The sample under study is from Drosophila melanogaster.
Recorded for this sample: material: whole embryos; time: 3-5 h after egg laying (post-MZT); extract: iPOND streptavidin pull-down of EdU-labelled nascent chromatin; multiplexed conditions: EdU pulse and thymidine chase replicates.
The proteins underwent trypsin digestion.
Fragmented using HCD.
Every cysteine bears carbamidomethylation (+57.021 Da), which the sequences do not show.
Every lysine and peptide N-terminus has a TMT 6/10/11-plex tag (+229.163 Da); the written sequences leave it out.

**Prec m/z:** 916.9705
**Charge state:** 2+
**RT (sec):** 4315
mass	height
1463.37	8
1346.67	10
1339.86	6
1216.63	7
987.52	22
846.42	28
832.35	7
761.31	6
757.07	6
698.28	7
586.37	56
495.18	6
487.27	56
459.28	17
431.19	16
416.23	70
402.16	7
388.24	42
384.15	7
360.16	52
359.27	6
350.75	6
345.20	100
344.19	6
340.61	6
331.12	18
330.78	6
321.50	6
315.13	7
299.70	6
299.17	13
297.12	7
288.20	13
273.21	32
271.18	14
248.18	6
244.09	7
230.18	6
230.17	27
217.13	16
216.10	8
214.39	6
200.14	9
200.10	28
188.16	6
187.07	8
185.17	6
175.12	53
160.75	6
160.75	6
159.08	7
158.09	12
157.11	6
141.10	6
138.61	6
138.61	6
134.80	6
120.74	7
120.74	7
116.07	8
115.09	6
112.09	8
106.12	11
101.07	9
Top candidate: DAAPFDASQDAQVLR (very high, 99%)
Formula: C76[13C]4H126N21[15N]O27 | Error: -0.2 ppm | Explained intensity: 73% | Source protein: Annexin B10 (AnxB10, P22465) | Residues: 11-25 | Order not fixed by the main ion series: P4-D6, A7-D10, A11-V13
Interpreted peaks: {"y1": 175.12, "y2": 288.20, "y5": 586.37, "y9": 987.52, "y12": 1346.67, "b1": 345.20, "b2": 416.23, "b3": 487.27, "b6": 846.42, "y1-18": 157.11, "y1-17": 158.09, "y2-17": 271.18, "a2": 388.24, "a3": 459.28, "int. AS": 159.08, "int. DA": 187.07, "int. AQ": 200.10, "int. SQ": 216.10, "int. QD": 244.09, "int. AQV": 299.17, "int. QDA": 315.13, "int. SQD": 331.12, "int. PFD": 360.16, "int. DASQ": 402.16, "int. APFD": 431.19, "imm. Q": 101.07, "imm. R-17": 112.09, "intact tag": 230.17}